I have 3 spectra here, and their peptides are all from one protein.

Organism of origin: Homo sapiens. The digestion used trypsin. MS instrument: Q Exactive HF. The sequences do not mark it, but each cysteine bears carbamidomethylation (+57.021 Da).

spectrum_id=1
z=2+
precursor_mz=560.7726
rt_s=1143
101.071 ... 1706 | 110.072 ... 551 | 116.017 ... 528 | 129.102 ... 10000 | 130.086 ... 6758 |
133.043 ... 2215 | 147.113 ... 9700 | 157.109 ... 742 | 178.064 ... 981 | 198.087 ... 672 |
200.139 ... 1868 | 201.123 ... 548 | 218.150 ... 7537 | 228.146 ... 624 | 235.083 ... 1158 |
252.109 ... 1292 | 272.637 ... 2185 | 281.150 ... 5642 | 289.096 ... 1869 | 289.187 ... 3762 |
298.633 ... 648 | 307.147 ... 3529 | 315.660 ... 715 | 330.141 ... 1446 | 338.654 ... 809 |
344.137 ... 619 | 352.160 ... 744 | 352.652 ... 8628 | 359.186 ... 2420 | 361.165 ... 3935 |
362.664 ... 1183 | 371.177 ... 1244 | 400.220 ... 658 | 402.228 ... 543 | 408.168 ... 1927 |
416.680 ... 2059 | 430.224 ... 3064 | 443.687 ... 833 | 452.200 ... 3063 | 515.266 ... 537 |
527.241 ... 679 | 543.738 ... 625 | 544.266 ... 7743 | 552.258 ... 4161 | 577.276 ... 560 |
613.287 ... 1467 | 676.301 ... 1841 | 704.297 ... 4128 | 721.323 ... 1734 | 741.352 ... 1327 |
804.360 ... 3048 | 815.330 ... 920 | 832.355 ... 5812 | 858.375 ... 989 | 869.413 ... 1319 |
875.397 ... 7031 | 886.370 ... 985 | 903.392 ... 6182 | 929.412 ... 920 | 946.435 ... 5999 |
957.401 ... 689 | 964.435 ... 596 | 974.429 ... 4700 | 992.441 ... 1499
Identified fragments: y1 = 147.113, y2 = 218.150, y3 = 289.187, y5 = 577.276, y9 = 964.435, b2 = 228.146, b3 = 359.186, b4 = 430.224, b5 = 544.266, b5^2+ = 272.637, b6 = 704.297, b6^2+ = 352.652, b7 = 832.355, b7^2+ = 416.680, b8 = 903.392, b8^2+ = 452.200, b9 = 974.429, y1-H2O = 129.102, y1-NH3 = 130.086, y2-H2O = 200.139, y2-NH3 = 201.123, y4-NH3 = 400.220, b5-NH3 = 527.241, b6-NH3^2+ = 344.137, b7-NH3 = 815.330, b7-NH3^2+ = 408.168, b8-NH3 = 886.370, b8-NH3^2+ = 443.687, b9-NH3 = 957.401, a4 = 402.228, a6 = 676.301, a7 = 804.360, a8 = 875.397, a9 = 946.435, p-NH3^2+ = 552.258, internal CQ = 289.096, immonium Q = 101.071, immonium C(cam) = 133.043
Interpretation: RAMANCQAAK (0.99)

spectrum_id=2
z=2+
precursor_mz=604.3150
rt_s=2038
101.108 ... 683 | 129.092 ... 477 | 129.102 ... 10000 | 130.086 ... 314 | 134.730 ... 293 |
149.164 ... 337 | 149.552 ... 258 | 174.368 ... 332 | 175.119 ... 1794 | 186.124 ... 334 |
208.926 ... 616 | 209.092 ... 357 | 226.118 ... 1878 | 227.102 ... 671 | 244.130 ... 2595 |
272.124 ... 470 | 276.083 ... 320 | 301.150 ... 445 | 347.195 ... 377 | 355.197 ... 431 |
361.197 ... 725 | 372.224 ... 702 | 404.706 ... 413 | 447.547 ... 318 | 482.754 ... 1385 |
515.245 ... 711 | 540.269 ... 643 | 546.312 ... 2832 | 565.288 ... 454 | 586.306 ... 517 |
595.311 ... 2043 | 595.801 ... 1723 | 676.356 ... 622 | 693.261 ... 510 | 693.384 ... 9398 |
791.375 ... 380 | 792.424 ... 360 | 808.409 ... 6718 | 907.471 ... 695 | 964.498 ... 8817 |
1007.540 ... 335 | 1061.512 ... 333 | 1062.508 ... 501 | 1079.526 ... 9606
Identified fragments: y1 = 175.119, y2 = 361.197, y4 = 546.312, y5 = 693.384, y5^2+ = 347.195, y6 = 808.409, y6^2+ = 404.706, y7 = 907.471, y8 = 964.498, y8^2+ = 482.754, y9 = 1079.526, y9^2+ = 540.269, b2 = 244.130, b3 = 301.150, b5 = 515.245, y5-NH3 = 676.356, y6-NH3 = 791.375, y9-H2O = 1061.512, y9-NH3 = 1062.508, b2-H2O = 226.118, b2-NH3 = 227.102, a1 = 101.108, p-H2O^2+ = 595.311, p-NH3^2+ = 595.801, internal GK = 186.124, internal DGV = 272.124
Interpretation: KDGVDFGKWR (0.99)

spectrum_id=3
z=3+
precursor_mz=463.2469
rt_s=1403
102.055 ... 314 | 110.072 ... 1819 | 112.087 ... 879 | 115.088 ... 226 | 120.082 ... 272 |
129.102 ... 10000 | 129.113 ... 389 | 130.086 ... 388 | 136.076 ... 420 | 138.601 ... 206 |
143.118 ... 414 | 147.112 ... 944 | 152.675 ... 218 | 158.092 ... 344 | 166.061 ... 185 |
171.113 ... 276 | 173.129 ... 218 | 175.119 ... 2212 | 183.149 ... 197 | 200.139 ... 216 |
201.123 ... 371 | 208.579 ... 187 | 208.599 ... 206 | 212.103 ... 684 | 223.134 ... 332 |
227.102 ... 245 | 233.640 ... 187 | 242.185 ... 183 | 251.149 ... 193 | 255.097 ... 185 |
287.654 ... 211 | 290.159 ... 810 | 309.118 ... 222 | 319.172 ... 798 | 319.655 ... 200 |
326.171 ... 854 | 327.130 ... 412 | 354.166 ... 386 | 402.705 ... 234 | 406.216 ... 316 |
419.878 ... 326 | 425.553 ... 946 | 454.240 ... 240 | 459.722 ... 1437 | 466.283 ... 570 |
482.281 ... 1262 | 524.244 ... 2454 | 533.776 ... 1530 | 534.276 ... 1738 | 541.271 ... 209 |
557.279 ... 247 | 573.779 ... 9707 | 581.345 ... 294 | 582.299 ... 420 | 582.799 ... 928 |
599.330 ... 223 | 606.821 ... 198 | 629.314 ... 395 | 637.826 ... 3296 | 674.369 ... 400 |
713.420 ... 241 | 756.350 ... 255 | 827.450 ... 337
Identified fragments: y1 = 175.119, y3^2+ = 223.134, y4^2+ = 287.654, y6^2+ = 402.705, y7^2+ = 459.722, y8^2+ = 524.244, y9^2+ = 573.779, y10^2+ = 637.826, y10^3+ = 425.553, b2 = 242.185, y1-NH3 = 158.092, y4-NH3 = 557.279, y10-NH3^2+ = 629.314, immonium E = 102.055, immonium R-NH3 = 112.087, immonium R = 129.113
Interpretation: IKVENTEENRR (0.99)

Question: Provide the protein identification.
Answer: Fructose-bisphosphate aldolase B (ALDOB, P05062).

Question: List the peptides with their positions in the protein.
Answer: IKVENTEENRR (47-57), KDGVDFGKWR (140-149), RAMANCQAAK (331-340).

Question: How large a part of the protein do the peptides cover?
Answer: That is 31 of 364 residues, so 9%.